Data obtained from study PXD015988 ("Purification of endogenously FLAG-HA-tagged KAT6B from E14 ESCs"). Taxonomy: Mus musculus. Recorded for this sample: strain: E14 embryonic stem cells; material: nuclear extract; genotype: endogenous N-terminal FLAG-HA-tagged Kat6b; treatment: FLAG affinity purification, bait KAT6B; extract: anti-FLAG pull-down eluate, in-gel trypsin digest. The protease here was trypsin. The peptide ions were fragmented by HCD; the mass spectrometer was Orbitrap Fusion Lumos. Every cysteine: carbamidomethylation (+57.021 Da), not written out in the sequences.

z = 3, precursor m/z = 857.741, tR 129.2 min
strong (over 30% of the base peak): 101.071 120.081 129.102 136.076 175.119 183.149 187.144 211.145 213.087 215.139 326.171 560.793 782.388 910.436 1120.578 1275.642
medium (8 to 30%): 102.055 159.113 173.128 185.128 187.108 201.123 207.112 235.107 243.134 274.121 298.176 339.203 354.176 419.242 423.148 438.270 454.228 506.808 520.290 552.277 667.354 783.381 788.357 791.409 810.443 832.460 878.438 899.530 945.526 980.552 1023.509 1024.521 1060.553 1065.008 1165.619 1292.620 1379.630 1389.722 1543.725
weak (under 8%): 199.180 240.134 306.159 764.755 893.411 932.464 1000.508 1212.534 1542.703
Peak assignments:
175.119  y_1
306.159  y_2
419.242  y_3
520.290  y_4
667.354  y_5
782.388  y_6
910.436  y_7
1120.578  y_9
560.793  y_9++
1292.620  y_11
1542.703  y_13
215.139  b_2
788.357  b_7
893.411  y_7-NH3
552.277  y_9-NH3++
187.144  a_2
183.149  int. PL-CO
211.145  int. PL
213.087  int. DP
243.134  int. LE
274.121  int. CI
326.171  int. DPL
339.203  int. PLQ
423.148  int. YSGD
454.228  int. DPLQ
101.071  immonium Q
102.055  immonium E
120.081  immonium F
136.076  immonium Y
Matches:
1. TILEGNCIQYSGDPLQDFTLMR	0.99
Mods: only the fixed ones
Bonds covered: 12 of 21
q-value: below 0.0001
Source protein: CCAAT/enhancer-binding protein zeta (Cebpz, P53569)
Protein positions: 734-755
Protein's organism: Mus musculus
Stretches of unproven order: T1-I2, L3-C7, I8-Q9, Y10-S11, G12-D13, P14-L15